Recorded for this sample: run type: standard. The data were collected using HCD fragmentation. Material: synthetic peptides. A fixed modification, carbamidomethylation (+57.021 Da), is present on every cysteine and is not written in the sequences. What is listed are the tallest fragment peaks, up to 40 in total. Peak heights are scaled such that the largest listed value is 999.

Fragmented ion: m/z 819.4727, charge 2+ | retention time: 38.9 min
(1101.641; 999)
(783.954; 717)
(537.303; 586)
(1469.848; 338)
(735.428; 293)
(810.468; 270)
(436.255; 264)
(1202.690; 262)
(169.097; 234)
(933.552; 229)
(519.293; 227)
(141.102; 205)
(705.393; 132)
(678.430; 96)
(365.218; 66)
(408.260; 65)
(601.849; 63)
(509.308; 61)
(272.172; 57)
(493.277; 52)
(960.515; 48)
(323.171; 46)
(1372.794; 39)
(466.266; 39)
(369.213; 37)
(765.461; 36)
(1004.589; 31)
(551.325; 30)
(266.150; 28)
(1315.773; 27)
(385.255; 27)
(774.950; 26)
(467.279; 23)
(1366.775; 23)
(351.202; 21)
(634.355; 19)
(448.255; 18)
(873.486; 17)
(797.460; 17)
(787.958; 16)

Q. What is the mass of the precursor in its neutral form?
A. The value is 1636.931 Da, the product of (m/z − 1.00728) and 2.

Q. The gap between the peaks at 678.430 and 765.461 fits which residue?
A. Observed difference: 87.031. Matching residue: serine (S). Residue mass: 87.032.

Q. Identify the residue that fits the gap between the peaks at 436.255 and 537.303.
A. Gap 101.048: threonine (T), residue mass 101.048.

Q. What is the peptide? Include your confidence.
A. APPGLTPAPASPPVLPR
How sure: near certain, 99%

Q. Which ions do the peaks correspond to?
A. 1101.641 y11; 783.954 y16++; 537.303 b6; 1469.848 y15; 735.428 y15++; 810.468 parent-H2O++; 436.255 b5; 1202.690 y12; 169.097 b2; 933.552 y9; 519.293 b6-H2O; 141.102 a2; 705.393 b8; 678.430 y6; 365.218 internal PPGL; 408.260 a5; 601.849 y12++; 509.308 a6; 272.172 y2; 960.515 b11; 323.171 b4; 1372.794 y14; 466.266 internal PPGLT; 369.213 internal PGLT; 765.461 y7; 1004.589 y10; 551.325 y11++; 266.150 b3; 1315.773 y13; 385.255 y3; 774.950 y16-H2O++; 467.279 y9++; 1366.775 b15; 634.355 b7; 873.486 b10